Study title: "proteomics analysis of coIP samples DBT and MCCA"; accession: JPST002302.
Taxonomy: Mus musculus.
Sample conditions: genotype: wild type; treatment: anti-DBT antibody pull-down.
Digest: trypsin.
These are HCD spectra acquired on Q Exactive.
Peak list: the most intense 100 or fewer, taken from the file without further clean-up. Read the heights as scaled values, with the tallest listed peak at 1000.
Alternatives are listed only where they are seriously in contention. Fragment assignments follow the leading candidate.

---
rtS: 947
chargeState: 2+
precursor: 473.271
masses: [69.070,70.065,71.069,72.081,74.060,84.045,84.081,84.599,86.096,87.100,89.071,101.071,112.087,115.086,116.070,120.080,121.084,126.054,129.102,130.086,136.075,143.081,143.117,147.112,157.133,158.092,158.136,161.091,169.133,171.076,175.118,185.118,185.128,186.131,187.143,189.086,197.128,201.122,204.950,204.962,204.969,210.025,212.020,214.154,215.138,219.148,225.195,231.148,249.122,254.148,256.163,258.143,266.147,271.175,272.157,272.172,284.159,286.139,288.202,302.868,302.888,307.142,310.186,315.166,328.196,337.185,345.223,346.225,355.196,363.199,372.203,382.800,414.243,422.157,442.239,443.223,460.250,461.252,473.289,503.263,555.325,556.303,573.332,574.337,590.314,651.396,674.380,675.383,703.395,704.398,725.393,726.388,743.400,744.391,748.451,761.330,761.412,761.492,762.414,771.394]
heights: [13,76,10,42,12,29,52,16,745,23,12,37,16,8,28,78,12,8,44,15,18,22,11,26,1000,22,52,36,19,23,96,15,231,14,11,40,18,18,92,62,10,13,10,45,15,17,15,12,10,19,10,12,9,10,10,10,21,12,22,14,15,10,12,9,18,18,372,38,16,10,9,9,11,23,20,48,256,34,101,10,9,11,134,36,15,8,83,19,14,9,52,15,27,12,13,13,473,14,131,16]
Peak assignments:
* 175.118 = y1
* 288.202 = y2
* 345.223 = y3
* 460.250 = y4
* 573.332 = y5
* 674.380 = y6
* 761.412 = y7
* 185.128 = b2
* 272.157 = b3
* 158.092 = y1-NH3
* 271.175 = y2-NH3
* 328.196 = y3-NH3
* 442.239 = y4-H2O
* 443.223 = y4-NH3
* 556.303 = y5-NH3
* 743.400 = y7-H2O
* 744.391 = y7-NH3
* 372.203 = y7-H2O++
* 254.148 = b3-H2O
* 355.196 = b4-H2O
* 157.133 = a2
* 161.091 = int ST-CO
* 171.076 = int ST-H2O
* 187.143 = int TL-CO
* 189.086 = int ST
* 197.128 = int TL-H2O
* 201.122 = int IS
* 215.138 = int TL
* 286.139 = int LN[Deamidated]G
* 74.060 = immonium T
* 86.096 = immonium L/I
* 112.087 = immonium R-NH3
* 87.100 = immonium L/I iso1
* 158.136 = a2 iso1
* 186.131 = b2 iso1
* 346.225 = y3 iso1
* 461.252 = y4 iso1
* 574.337 = y5 iso1
* 675.383 = y6 iso1
* 762.414 = y7 iso1
Peptide: AISTLN[Deamidated]GLR
Reliability: 99%
Modified residues: deamidation on N6 | Matched intensity: 75% | Bonds covered: 7 of 8 | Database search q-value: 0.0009 | Source protein: ELAV-like protein 1 (Elavl1, P70372) | Protein positions: 77-85